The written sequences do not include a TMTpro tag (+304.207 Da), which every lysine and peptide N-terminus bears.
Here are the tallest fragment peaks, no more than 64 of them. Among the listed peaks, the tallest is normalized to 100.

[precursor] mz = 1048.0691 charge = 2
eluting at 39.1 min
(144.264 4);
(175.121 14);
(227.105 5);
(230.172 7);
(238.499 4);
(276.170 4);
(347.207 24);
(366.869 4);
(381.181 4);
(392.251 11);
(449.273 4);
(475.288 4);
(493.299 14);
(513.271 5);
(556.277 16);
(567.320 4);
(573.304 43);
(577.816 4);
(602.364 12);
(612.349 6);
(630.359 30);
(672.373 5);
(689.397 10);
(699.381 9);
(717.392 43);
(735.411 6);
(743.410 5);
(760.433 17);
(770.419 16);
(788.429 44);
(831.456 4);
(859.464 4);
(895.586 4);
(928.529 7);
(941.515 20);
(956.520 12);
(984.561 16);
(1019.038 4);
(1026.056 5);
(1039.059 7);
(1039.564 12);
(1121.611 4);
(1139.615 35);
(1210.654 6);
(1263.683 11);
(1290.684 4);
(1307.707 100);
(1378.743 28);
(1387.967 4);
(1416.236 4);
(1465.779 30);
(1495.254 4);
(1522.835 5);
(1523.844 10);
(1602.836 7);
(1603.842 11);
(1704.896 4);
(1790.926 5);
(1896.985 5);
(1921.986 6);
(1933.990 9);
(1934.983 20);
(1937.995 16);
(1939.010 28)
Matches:
1) STHSAPAPTPTAVPEATR | 99%
Calculated monoisotopic mass: 2094.1030 Da; Intensity explained: 77%; Bond coverage: 14 of 17; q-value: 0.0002; Taxon: Mus musculus
Annotation:
175.121	y(1)
276.170	y(2)
347.207	y(3)
573.304	y(5)
672.373	y(6)
743.410	y(7)
941.515	y(9)
1139.615	y(11)
1210.654	y(12)
1307.707	y(13)
1378.743	y(14)
1465.779	y(15)
1602.836	y(16)
392.251	b(1)
493.299	b(2)
630.359	b(3)
717.392	b(4)
788.429	b(5)
956.520	b(7)
577.816	b(9)^2
1522.835	b(13)
556.277	y(5)-NH3
513.271	y(10)-NH3^2
1121.611	y(11)-H2O
1290.684	y(13)-NH3
475.288	b(2)-H2O
612.349	b(3)-H2O
699.381	b(4)-H2O
770.419	b(5)-H2O
602.364	a(3)
689.397	a(4)
760.433	a(5)
928.529	a(7)
1039.059	prec-H2O^2
1039.564	prec-NH3^2
227.105	PE internal
567.320	PTPTAV internal
1603.842	y(16) iso1

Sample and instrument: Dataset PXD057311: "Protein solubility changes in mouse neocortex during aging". organism=Mus musculus. Experimental condition: run type: fraction series; material: neocortex; fraction: basic pH fraction 42. Proteins were subjected to digestion with trypsin. Instrument and fragmentation method: Orbitrap Exploris 480, HCD.